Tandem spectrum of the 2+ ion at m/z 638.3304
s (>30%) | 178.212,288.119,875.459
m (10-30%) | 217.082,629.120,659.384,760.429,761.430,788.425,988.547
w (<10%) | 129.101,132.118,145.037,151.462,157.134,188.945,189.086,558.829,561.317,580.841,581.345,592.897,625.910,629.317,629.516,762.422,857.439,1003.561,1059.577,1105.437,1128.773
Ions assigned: 189.086 (a2); 217.082 (b2); 288.119 (b3); 629.317 (parent-18^2+); 659.384 (y4); 788.425 (y5); 857.439 (y6-18); 875.459 (y6); 988.547 (y7); 1059.577 (y8)
Putative peptide: TDAISEEK(gg)LR
How sure: high
Also possible: nothing close
PTMs: a diglycine remnant of ubiquitin on K8
Elemental formula: C52H90N16O21
Share of listed intensity explained: 54%
Backbone bonds with an ion: 5 of 9
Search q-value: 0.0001
From protein: Small COPII coat GTPase SAR1A (SAR1A, Q9NR31)
Position in protein: 139-148
Taxon: Homo sapiens
Measured neutral mass: 1274.646 Da

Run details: The sample is from Homo sapiens. Conditions of this sample: strain: HEK293T; material: cells; genotype: mysterin RING finger mutant (H4014N) overexpression; extract: K-ε-GG ubiquitin remnant peptide enrichment. Proteolytic enzyme: trypsin. Instrument = Orbitrap Fusion Lumos; fragmentation = HCD.